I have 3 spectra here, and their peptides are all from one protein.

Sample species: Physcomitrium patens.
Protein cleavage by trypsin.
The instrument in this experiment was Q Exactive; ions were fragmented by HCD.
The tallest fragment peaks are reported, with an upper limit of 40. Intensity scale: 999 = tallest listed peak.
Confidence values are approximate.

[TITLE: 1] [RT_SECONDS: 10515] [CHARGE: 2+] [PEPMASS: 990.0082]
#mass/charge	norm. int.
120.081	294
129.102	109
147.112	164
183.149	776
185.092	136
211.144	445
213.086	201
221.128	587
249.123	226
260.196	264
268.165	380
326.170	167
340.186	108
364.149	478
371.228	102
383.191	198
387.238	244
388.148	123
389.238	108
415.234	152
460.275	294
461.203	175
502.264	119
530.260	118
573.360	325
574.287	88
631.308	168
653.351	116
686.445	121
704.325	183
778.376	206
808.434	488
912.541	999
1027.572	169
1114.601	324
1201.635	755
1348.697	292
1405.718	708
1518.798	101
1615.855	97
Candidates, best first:
- TFDPLGFSSDPEILAELK, confident, 99%
Fragment matches:
* 120.081 = immonium F
* 129.102 = y(1)-H2O
* 147.112 = y(1)
* 183.149 = PL-CO internal
* 185.092 = DP-CO internal
* 211.144 = PL internal
* 213.086 = DP internal
* 221.128 = a(2)
* 249.123 = b(2)
* 260.196 = y(2)
* 268.165 = PLG internal
* 326.170 = DPL internal
* 340.186 = PEI internal
* 364.149 = b(3)
* 371.228 = y(3)-H2O
* 383.191 = DPLG internal
* 389.238 = y(3)
* 415.234 = PLGF internal
* 460.275 = y(4)
* 461.203 = b(4)
* 502.264 = PLGFS internal
* 573.360 = y(5)
* 574.287 = b(5)
* 631.308 = b(6)
* 653.351 = PEILAE internal
* 686.445 = y(6)
* 778.376 = b(7)
* 808.434 = y(15)++
* 912.541 = y(8)
* 1027.572 = y(9)
* 1114.601 = y(10)
* 1201.635 = y(11)
* 1348.697 = y(12)
* 1405.718 = y(13)
* 1518.798 = y(14)
* 1615.855 = y(15)

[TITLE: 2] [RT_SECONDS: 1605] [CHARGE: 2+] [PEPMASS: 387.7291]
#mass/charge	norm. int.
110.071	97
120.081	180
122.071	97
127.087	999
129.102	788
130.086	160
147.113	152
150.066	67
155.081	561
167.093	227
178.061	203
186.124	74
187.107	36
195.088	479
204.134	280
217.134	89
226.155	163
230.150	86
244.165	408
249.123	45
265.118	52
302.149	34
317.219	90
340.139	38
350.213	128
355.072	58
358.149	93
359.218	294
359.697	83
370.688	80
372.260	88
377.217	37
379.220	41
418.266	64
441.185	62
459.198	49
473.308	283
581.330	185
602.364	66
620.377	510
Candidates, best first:
- GPFTKPK, confident, 99%
Fragment matches:
* 120.081 = immonium F
* 127.087 = a(2)
* 129.102 = y(1)-H2O
* 130.086 = y(1)-NH3
* 147.113 = y(1)
* 155.081 = b(2)
* 226.155 = y(2)-H2O
* 230.150 = TK internal
* 244.165 = y(2)
* 249.123 = FT internal
* 302.149 = b(3)
* 350.213 = y(6)-H2O++
* 359.218 = y(6)++
* 372.260 = y(3)
* 377.217 = FTK internal
* 473.308 = y(4)
* 602.364 = y(5)-H2O
* 620.377 = y(5)

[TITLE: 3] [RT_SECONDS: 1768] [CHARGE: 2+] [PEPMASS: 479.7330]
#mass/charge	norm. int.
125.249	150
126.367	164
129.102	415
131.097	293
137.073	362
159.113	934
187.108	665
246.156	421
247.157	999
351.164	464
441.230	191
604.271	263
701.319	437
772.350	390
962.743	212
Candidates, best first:
- SVAPDQDAR, confident, 99%
Fragment matches:
* 159.113 = a(2)
* 187.108 = b(2)
* 246.156 = y(2)
* 351.164 = y(6)++
* 604.271 = y(5)
* 701.319 = y(6)
* 772.350 = y(7)

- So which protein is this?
  Chlorophyll a-b binding protein, chloroplastic (LOC112282490, A0A2K1KKR9).

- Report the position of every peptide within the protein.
  SVAPDQDAR (100-108), GPFTKPK (121-127), TFDPLGFSSDPEILAELK (256-273).

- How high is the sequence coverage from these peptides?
  11% coverage, from 34 of 311 residues.